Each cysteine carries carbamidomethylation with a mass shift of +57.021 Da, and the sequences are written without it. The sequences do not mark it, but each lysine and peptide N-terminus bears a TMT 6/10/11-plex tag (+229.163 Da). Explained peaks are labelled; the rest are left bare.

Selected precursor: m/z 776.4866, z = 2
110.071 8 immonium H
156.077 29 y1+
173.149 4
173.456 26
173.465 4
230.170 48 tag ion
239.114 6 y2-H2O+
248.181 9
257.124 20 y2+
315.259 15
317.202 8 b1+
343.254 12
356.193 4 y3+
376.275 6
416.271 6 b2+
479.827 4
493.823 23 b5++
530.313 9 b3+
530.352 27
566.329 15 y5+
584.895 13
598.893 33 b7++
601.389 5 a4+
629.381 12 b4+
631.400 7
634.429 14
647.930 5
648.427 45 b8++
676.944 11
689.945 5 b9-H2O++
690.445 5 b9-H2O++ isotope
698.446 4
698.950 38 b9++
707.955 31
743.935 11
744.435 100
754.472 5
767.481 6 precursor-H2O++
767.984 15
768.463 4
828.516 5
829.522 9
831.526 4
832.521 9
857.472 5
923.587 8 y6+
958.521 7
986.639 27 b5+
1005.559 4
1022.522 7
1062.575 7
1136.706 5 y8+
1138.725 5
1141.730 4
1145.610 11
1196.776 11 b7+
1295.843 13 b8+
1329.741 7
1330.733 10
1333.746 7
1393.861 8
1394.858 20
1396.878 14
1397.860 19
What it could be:
1. SVNVKPLVTH 0.99
Mass error: +2.3 ppm
Matched intensity: 44%
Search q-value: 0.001
Protein match: Sorbitol dehydrogenase (SORD, Q00796)
Cleavage: one end was not made by the enzyme
Order not fixed by the main ion series: P6-L7

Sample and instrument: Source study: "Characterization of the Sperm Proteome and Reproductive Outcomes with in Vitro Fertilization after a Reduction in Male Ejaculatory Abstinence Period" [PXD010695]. The sample material stems from Homo sapiens. Digestion of the proteins employed trypsin. Spectra were acquired by HCD fragmentation; the instrument was Orbitrap Fusion.